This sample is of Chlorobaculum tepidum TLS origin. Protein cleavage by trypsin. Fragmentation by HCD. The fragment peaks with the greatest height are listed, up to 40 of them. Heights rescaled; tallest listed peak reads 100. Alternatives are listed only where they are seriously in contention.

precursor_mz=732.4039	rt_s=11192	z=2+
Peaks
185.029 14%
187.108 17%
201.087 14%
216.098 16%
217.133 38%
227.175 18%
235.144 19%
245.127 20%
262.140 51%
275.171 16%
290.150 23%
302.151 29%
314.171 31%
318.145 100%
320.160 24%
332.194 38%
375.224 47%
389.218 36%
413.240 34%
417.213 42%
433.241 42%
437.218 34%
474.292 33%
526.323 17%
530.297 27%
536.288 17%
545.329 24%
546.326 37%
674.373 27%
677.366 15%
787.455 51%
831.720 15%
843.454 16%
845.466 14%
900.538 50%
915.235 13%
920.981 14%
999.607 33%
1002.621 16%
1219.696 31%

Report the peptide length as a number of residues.
It has 13 residues.

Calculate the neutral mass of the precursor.
It comes to 1462.793 Da, via (m/z − 1.00728) × 2.

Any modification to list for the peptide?
Negative.

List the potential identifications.
* FPGYVLIEAVLDK: 0.90

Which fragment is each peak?
internal PGY 318.145
y2+ 262.140
y7+ 787.455
y8+ 900.538
y3+ 375.224
internal PGYV 417.213
internal GYVL 433.241
a2+ 217.133
internal IEAV 413.240
y9+ 999.607
y4+ 474.292
internal IEA 314.171
y11+ 1219.696
b3+ 302.151
internal PGYVL 530.297
y6+ 674.373
y5+ 545.329
internal GYV 320.160
b2+ 245.127
b6+ 677.366